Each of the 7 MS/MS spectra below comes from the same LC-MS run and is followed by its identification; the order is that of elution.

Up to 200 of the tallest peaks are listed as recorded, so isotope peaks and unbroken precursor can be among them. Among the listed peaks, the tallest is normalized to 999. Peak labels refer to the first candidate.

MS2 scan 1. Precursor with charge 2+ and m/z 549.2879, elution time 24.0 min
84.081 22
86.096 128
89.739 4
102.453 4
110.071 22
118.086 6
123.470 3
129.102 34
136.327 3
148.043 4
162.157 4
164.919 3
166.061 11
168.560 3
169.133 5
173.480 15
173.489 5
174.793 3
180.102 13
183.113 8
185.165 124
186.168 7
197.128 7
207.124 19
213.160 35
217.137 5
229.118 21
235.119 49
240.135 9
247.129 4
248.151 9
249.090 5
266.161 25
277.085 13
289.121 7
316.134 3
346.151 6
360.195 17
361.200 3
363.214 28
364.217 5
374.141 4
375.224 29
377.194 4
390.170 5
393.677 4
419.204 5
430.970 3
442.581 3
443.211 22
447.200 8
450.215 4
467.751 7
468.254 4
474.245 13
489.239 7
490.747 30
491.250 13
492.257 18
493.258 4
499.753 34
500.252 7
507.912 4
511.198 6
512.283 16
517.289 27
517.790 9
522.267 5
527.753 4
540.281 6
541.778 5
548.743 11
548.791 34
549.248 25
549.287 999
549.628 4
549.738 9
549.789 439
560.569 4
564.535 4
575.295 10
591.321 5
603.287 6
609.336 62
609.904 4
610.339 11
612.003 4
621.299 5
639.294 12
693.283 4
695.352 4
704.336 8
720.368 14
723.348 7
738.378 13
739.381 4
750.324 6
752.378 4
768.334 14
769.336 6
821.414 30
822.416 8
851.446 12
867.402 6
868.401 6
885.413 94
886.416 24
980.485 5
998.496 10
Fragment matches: 549.287 p 2+, 549.789 p 2+ M+1, 86.096 Imm-L/I, 185.165 a2, 885.413 y7, 609.336 y5, 235.119 int(PH), 213.160 b2, 499.753 y8 2+, 821.414 y7-CH4SO, 490.747 b8 2+, 375.224 y3, 363.214 int(PHK), 517.289 p-CH4SO 2+, 266.161 int(HK), 886.416 y7 M+1, 443.211 y7 2+, 84.081 Imm-K-NH3, 110.071 Imm-H, 229.118 y2-H2O, 207.124 int(PH-CO), 492.257 int(EPHK), 360.195 b3, 512.283 y4, 720.368 y6-H2O, 738.378 y6, 491.250 b8 2+ M+1, 277.085 int(M[+15.9949]E), 851.446 b7, 610.339 y5 M+1, 998.496 y8, 517.790 p-CH4SO 2+ M+1, 822.416 y7-CH4SO M+1, 500.252 y8 2+ M+1, 467.751 y8-CH4SO 2+, 186.168 a2 M+1, 723.348 b6, 489.239 b4, 118.086 y1, 511.198 int(M[+15.9949]EPH), 867.402 y7-H2O, 868.401 y7-H2O M+1, 540.281 p-H2O 2+, 591.321 y5-H2O, 980.485 b8, 249.090 int(M[+15.9949]E-CO), 390.170 int(IM[+15.9949]E), 364.217 int(PHK) M+1, 739.381 y6 M+1, 468.254 y8-CH4SO 2+ M+1, 695.352 a6, 247.129 y2, 374.141 int(M[+15.9949]EP), 493.258 int(EPHK) M+1, 361.200 b3 M+1
Candidate: VIM[+15.9949]EPHKEV
ID confidence: confident
Other contenders: none
PTMs: oxidation on M3 | Molecular formula: C48H80N12O15S | Theoretical neutral mass: 1096.5587 Da | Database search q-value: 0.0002

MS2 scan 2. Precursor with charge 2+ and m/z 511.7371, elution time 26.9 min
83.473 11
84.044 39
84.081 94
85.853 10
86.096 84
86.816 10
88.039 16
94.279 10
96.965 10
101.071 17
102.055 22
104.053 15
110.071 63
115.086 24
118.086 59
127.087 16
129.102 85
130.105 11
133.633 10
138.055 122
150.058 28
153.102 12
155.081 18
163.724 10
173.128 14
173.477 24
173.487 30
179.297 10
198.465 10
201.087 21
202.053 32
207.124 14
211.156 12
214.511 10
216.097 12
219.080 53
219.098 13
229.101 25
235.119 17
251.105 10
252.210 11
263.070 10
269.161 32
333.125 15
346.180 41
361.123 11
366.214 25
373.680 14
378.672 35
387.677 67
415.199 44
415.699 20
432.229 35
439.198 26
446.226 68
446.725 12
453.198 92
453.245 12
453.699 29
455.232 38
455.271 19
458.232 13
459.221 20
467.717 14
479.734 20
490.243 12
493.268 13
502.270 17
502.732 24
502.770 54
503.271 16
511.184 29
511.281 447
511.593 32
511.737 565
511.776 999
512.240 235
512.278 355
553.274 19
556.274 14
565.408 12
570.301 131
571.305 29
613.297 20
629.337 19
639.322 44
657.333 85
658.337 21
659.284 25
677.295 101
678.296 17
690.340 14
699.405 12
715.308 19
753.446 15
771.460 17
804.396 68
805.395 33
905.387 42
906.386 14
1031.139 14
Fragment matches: 511.737 p 2+, 512.240 p 2+ M+1, 677.295 b6, 84.081 Imm-K-NH3, 453.198 b8 2+, 804.396 y7, 387.677 b7 2+, 118.086 y1, 219.080 b2, 415.199 y4-H2O, 905.387 b8, 346.180 y3, 84.044 Imm-E-H2O, 378.672 b7-H2O 2+, 805.395 y7 M+1, 453.699 b8 2+ M+1, 659.284 b6-H2O, 502.732 p-H2O 2+, 102.055 Imm-E, 613.297 b6-CH4SO, 459.221 int(NKES), 479.734 p-CH4SO 2+, 155.081 b2-CH4SO, 678.296 b6 M+1, 333.125 b3, 104.053 Imm-M, 906.386 b8 M+1
Candidate: AM[+15.9949]NKESPMV
ID confidence: confident
Other contenders: none
PTMs: oxidation on M2 | Molecular formula: C41H71N11O15S2 | Theoretical neutral mass: 1021.4573 Da | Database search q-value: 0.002

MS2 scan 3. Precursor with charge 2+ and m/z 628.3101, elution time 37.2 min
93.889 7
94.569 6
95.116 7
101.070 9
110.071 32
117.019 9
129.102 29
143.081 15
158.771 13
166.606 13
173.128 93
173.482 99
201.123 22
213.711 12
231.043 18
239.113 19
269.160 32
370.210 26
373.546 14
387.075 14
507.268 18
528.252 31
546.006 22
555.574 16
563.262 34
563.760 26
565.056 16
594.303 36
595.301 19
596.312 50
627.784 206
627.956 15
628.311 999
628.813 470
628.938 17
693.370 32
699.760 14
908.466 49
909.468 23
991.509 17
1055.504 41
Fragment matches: 628.311 p 2+, 628.813 p 2+ M+1, 173.128 a2, 596.312 p-CH4SO 2+, 908.466 y8, 1055.504 y9, 594.303 y5, 563.262 b5, 110.071 Imm-H, 269.160 y2, 693.370 y6, 528.252 y9 2+, 370.210 y3, 909.468 y8 M+1, 201.123 b2, 239.113 int(HT), 595.301 y5 M+1, 507.268 y4, 101.070 Imm-Q
Candidate: SLM[+15.9949]SQVSHTHL
ID confidence: confident
Other contenders: none
PTMs: oxidation on M3 | Molecular formula: C52H86N16O18S | Theoretical neutral mass: 1254.6027 Da | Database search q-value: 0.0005

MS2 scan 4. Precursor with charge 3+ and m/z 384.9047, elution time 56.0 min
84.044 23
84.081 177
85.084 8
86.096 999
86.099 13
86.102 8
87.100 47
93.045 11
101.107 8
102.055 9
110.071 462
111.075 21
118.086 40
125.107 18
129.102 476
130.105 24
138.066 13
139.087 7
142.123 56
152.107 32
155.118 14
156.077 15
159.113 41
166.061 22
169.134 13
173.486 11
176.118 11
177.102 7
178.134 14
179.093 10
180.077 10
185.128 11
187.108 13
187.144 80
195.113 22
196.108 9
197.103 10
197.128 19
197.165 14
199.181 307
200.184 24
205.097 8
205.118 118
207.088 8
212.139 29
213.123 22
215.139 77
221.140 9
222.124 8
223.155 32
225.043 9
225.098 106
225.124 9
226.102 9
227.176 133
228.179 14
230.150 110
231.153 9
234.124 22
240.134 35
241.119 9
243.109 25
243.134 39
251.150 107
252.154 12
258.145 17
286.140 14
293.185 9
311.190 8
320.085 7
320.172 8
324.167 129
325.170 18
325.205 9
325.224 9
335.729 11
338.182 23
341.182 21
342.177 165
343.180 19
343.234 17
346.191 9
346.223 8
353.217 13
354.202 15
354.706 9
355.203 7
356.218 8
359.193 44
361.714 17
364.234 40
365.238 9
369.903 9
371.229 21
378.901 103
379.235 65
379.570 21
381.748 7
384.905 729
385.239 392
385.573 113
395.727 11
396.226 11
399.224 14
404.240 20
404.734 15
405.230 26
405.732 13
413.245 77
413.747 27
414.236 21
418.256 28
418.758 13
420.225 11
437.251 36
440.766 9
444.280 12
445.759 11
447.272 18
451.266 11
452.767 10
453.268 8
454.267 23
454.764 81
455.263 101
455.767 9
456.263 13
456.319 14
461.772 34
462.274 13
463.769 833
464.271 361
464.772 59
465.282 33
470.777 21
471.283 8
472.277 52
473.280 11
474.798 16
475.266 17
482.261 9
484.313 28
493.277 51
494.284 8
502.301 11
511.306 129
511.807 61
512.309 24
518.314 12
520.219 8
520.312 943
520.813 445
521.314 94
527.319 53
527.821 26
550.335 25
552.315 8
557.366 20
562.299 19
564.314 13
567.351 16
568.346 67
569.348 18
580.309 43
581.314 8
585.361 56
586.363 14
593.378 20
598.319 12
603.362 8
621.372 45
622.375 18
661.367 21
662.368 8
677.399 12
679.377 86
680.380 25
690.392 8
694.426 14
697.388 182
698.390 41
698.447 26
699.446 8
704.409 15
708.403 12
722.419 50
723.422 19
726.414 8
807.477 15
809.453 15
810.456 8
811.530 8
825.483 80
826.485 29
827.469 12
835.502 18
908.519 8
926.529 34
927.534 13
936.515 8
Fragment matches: 86.096 Imm-L/I, 520.312 y9 2+, 463.769 y8 2+, 384.905 p 3+, 110.071 Imm-H, 520.813 y9 2+ M+1, 385.239 p 3+ M+1, 464.271 y8 2+ M+1, 199.181 a2, 697.388 y6, 84.081 Imm-K-NH3, 342.177 y3, 227.176 b2, 324.167 y3-H2O, 511.306 y9-H2O 2+, 205.118 y2, 385.573 p 3+ M+2, 230.150 int(TK), 251.150 int(LH), 225.098 int(HS), 378.901 p-H2O 3+, 455.263 y4, 521.314 y9 2+ M+2, 679.377 y6-H2O, 454.764 y8-H2O 2+, 825.483 y7, 187.144 int(LT-CO), 413.245 y7 2+, 215.139 int(LT), 568.346 y5, 379.235 p-H2O 3+ M+1, 511.807 y9-H2O 2+ M+1, 464.772 y8 2+ M+2, 585.361 b5, 472.277 int(LTKE), 493.277 int(ELLH), 87.100 Imm-L/I M+1, 359.193 int(TKE), 698.390 y6 M+1, 364.234 int(LLH), 118.086 y1, 243.134 int(EL), 437.251 y4-H2O, 240.134 int(KE-H2O), 926.529 y8, 223.155 int(LH-CO), 212.139 int(TK-H2O), 826.485 y7 M+1, 484.313 int(KELL), 413.747 y7 2+ M+1, 698.447 b6, 550.335 y5-H2O, 680.380 y6-H2O M+1, 200.184 a2 M+1, 512.309 y9-H2O 2+ M+2, 338.182 int(LHS), 84.044 Imm-E-H2O, 341.182 int(TKE-H2O), 111.075 Imm-H M+1, 379.570 p-H2O 3+ M+2, 371.229 int(KEL), 404.240 y7-H2O 2+, 557.366 a5, 197.128 int(LT-H2O), 343.180 y3 M+1, 325.170 y3-H2O M+1, 569.348 y5 M+1, 343.234 int(LTK), 258.145 int(KE), 474.798 b8 2+, 567.351 b5-H2O, 807.477 y7-H2O, 404.734 y7-NH3 2+, 228.179 b2 M+1, 456.319 b4, 586.363 b5 M+1, 353.217 int(KEL-H2O), 456.263 y4 M+1, 927.534 y8 M+1, 187.108 y2-H2O, 252.154 int(LH) M+1, 518.314 b9 2+, 451.266 int(LLHS), 473.280 int(LTKE) M+1, 197.103 int(HS-CO), 325.224 int(LTK-H2O), 231.153 int(TK) M+1, 225.124 int(EL-H2O), 293.185 b5 2+, 226.102 int(HS) M+1, 102.055 Imm-E, 365.238 int(LLH) M+1, 811.530 b7, 908.519 y8-H2O, 320.172 int(LHS-H2O), 356.218 int(ELL), 494.284 int(ELLH) M+1, 699.446 b6 M+1, 85.084 Imm-K-NH3 M+1, 207.088 int(HS-H2O), 101.107 Imm-K
Candidate: ILTKELLHSV
ID confidence: confident
Other contenders: none
PTMs: none | Molecular formula: C53H93N13O15 | Theoretical neutral mass: 1151.6914 Da | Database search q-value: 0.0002

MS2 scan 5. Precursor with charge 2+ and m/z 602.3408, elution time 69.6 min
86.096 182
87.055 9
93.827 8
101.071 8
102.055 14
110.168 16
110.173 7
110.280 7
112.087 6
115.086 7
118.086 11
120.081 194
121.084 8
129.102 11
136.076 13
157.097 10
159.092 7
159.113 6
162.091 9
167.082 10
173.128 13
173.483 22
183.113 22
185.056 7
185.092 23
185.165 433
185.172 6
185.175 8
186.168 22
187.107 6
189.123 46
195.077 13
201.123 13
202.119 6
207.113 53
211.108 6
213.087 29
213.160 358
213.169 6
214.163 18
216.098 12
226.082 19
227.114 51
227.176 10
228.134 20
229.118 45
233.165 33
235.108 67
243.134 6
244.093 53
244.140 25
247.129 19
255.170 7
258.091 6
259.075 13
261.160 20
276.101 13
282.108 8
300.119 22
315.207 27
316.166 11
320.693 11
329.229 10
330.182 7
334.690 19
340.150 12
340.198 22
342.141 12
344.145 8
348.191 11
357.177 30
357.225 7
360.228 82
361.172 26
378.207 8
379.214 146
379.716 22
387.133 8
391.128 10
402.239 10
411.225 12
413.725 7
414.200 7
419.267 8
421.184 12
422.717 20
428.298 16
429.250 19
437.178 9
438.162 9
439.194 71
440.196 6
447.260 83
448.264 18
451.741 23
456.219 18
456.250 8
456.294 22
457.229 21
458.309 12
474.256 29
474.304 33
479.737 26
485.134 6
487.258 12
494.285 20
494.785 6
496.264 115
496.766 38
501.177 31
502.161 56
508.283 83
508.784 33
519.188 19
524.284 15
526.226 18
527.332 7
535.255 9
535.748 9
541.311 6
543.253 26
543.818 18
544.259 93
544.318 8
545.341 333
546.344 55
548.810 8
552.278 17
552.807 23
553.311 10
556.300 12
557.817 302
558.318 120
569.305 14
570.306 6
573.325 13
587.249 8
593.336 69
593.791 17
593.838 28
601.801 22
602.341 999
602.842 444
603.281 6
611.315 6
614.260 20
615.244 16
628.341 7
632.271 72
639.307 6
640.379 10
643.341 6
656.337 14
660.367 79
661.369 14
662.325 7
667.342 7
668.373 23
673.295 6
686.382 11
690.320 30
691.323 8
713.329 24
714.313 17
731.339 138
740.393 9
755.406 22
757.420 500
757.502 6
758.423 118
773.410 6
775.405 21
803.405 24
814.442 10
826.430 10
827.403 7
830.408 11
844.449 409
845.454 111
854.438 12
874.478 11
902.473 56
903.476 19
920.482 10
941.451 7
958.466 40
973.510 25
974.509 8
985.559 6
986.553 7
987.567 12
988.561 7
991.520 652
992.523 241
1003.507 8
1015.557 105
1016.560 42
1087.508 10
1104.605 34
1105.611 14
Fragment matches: 602.341 p 2+, 991.520 y9, 757.420 y7, 602.842 p 2+ M+1, 185.165 a2, 844.449 y8, 213.160 b2, 545.341 y5, 557.817 b10 2+, 992.523 y9 M+1, 120.081 Imm-F, 86.096 Imm-L/I, 379.214 y7 2+, 558.318 b10 2+ M+1, 758.423 y7 M+1, 496.264 y9 2+, 845.454 y8 M+1, 1015.557 b9, 447.260 b4, 508.283 b9 2+, 360.228 b3, 660.367 y6, 593.336 p-H2O 2+, 235.108 int(FS), 902.473 b8, 546.344 y5 M+1, 207.113 int(FS-CO), 189.123 y2, 1016.560 b9 M+1, 496.766 y9 2+ M+1, 1104.605 y10, 233.165 int(LF-CO), 508.784 b9 2+ M+1, 213.087 int(PD), 593.838 p-H2O 2+ M+1, 244.140 int(SR), 973.510 y9-H2O, 552.807 y10 2+, 668.373 int(PDSRIV), 185.092 int(SP), 451.741 b8 2+, 456.294 int(SRIV), 186.168 a2 M+1, 379.716 y7 2+ M+1, 300.119 int(SPD), 261.160 int(LF), 903.476 b8 M+1, 429.250 b4-H2O, 448.264 b4 M+1, 456.219 int(PDSR), 214.163 b2 M+1, 569.305 int(PDSRI), 661.369 y6 M+1, 1105.611 y10 M+1, 487.258 y9-H2O 2+, 458.309 y4, 987.567 a9, 348.191 int(LFS), 874.478 a8, 157.097 int(SP-CO), 167.082 int(SP-H2O), 553.311 y10 2+ M+1, 740.393 y7-NH3, 974.509 y9-H2O M+1, 121.084 Imm-F M+1, 548.810 b10-H2O 2+, 282.108 int(SPD-H2O), 419.267 a4, 413.725 y8-H2O 2+, 357.225 int(SRI), 527.332 y5-H2O, 330.182 int(LFS-H2O), 112.087 Imm-R-NH3, 643.341 y6-NH3, 570.306 int(PDSRI) M+1
Candidate: VLFSPDSRIVA
ID confidence: confident
Other contenders: none
PTMs: none | Molecular formula: C55H90N14O16 | Theoretical neutral mass: 1202.6659 Da | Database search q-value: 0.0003
Probable co-eluting peptide: QM[+15.9949]QDIVLNEV, 2+, precursor 602.80. Ions: 118.086 y1, 247.129 y2, 276.101 b2, 361.172 y3, 474.256 y4, 519.188 b4, 573.325 y5, 632.271 b5, 731.339 b6, 958.466 b8, 1087.508 b9

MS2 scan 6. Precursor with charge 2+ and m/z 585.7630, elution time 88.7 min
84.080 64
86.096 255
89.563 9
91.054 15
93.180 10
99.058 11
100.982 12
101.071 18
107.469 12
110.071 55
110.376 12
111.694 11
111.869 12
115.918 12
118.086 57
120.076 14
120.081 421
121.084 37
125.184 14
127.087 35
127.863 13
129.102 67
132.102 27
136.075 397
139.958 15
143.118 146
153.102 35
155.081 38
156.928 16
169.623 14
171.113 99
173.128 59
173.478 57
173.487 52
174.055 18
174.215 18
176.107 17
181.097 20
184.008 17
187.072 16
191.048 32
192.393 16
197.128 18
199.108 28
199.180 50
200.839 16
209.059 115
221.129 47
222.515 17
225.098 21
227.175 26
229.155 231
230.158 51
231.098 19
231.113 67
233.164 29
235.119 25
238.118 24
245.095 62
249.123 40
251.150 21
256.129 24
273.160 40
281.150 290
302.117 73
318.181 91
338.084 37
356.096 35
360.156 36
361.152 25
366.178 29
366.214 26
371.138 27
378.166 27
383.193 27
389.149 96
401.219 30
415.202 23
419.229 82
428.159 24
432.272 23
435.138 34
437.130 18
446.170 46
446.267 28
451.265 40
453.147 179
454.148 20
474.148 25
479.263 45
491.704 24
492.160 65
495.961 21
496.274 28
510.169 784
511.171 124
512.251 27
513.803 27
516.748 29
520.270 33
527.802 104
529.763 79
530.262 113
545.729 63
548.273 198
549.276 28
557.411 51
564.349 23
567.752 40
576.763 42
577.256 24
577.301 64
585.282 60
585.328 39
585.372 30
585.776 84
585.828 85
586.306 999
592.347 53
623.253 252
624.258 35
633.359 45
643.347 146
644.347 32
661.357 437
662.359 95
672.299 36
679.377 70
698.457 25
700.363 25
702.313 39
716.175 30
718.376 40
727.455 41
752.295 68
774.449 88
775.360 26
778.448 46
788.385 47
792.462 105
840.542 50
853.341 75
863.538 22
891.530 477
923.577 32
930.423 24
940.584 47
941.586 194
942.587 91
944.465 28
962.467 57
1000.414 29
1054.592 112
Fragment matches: 510.169 y5, 661.357 b6, 120.081 Imm-F, 86.096 Imm-L/I, 623.253 y6, 548.273 b5, 453.147 y4, 143.118 a2, 643.347 b6-H2O, 511.171 y5 M+1, 209.059 y2, 530.262 b5-H2O, 171.113 b2, 389.149 y4-CH4SO, 662.359 b6 M+1, 318.181 b3, 419.229 b4, 853.341 y8, 302.117 int(GPM[+15.9949]), 752.295 y7, 231.113 int(FT-H2O), 492.160 y5-H2O, 245.095 int(PM[+15.9949]), 962.467 b9, 221.129 int(FT-CO), 446.170 y5-CH4SO, 633.359 a6, 576.763 p-H2O 2+, 249.123 int(FT), 718.376 b7, 155.081 int(GP), 121.084 Imm-F M+1, 338.084 y3-H2O, 360.156 int(FTE-H2O), 624.258 y6 M+1, 127.087 int(GP-CO), 356.096 y3, 153.102 b2-H2O, 435.138 y4-H2O, 644.347 b6-H2O M+1, 191.048 y2-H2O, 401.219 b4-H2O, 1000.414 y9, 549.276 b5 M+1, 378.166 int(FTE), 700.363 b7-H2O, 415.202 int(IGPM[+15.9949]), 454.148 y4 M+1, 231.098 int(TE)
Candidate: GLFTEIGPM[+15.9949]SC
ID confidence: confident
Other contenders: none
PTMs: oxidation on M9 | Molecular formula: C50H79N11O17S2 | Theoretical neutral mass: 1169.5097 Da | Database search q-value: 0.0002

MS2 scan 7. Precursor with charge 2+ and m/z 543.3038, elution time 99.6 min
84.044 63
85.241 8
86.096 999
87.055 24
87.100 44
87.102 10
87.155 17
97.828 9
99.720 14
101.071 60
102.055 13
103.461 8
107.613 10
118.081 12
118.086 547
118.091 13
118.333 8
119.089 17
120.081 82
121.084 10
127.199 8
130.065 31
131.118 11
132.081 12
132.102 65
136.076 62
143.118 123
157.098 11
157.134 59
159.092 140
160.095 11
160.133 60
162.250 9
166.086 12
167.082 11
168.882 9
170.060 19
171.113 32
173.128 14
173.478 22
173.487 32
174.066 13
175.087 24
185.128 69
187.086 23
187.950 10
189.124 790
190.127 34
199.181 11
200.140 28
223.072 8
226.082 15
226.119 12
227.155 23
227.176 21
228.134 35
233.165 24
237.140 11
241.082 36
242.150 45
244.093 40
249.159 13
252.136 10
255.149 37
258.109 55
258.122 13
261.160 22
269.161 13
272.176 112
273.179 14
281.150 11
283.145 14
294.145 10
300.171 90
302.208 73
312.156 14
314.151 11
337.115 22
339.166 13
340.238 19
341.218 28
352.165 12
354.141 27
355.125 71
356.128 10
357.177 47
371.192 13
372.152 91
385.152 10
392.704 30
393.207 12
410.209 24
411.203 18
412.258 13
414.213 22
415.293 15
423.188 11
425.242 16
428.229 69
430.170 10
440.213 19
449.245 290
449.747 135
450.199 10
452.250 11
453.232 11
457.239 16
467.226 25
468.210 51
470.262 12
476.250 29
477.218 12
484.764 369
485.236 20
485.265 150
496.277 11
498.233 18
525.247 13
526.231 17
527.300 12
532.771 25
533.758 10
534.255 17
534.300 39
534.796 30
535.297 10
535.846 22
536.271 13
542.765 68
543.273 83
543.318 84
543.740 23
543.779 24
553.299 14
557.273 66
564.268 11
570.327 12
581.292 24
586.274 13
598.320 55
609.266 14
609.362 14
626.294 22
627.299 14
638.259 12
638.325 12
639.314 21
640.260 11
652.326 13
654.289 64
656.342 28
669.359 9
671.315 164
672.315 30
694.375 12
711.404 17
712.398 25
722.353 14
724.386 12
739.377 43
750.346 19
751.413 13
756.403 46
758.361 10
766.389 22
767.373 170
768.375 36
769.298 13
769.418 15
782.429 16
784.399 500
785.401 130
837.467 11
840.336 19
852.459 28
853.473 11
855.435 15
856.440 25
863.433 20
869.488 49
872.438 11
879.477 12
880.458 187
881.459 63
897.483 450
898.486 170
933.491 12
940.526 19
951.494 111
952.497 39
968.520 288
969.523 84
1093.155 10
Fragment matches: 86.096 Imm-L/I, 189.124 y2, 118.086 y1, 784.399 b6, 897.483 b7, 968.520 b8, 880.458 b7-NH3, 767.373 b6-NH3, 898.486 b7 M+1, 671.315 b5, 159.092 Imm-W, 785.401 b6 M+1, 272.176 a2, 951.494 b8-NH3, 372.152 int(QEN), 300.171 b2, 969.523 b8 M+1, 302.208 y3, 185.128 int(LA), 428.229 b3, 557.273 b4, 654.289 b5-NH3, 881.459 b7-NH3 M+1, 84.044 Imm-E-H2O, 101.071 Imm-Q, 157.134 int(LA-CO), 258.109 int(QE), 869.488 a7, 357.177 int(ENL), 756.403 a6, 242.150 int(LQ), 87.100 Imm-L/I M+1, 244.093 int(EN), 952.497 b8-NH3 M+1, 534.300 p-H2O 2+, 768.375 b6-NH3 M+1, 228.134 int(NL), 190.127 y2 M+1, 171.113 y2-H2O, 672.315 b5 M+1, 200.140 int(NL-CO), 341.218 int(NLL), 354.141 int(QEN-H2O), 87.055 Imm-N, 766.389 b6-H2O, 227.176 int(LL), 485.236 int(LQEN), 940.526 a8, 411.203 b3-NH3, 119.089 y1 M+1, 415.293 y4, 226.082 int(EN-H2O), 273.179 a2 M+1, 371.192 int(LQE), 339.166 int(ENL-H2O), 412.258 int(NLLA), 102.055 Imm-E, 879.477 b7-H2O, 470.262 int(ENLL), 199.181 int(LL-CO), 160.095 Imm-W M+1
Candidate: WLQENLLAV
ID confidence: confident
Other contenders: none
PTMs: none | Molecular formula: C51H80N12O14 | Theoretical neutral mass: 1084.5917 Da | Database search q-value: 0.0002

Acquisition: Sample source (organism): Homo sapiens. The sample: run type: fraction series; strain: SK-N-MC expressing HLA-A*02:01; material: cells; health: Ewing sarcoma; treatment: interferon gamma; dose: 100 IU/mL; time: 24 h; extract: HLA class I peptides (bb7.2 immunoprecipitation); fraction: 2. No enzymatic digestion preceded the measurement of these peptides. Peptides were fragmented with HCD and the spectra were recorded on Orbitrap Fusion.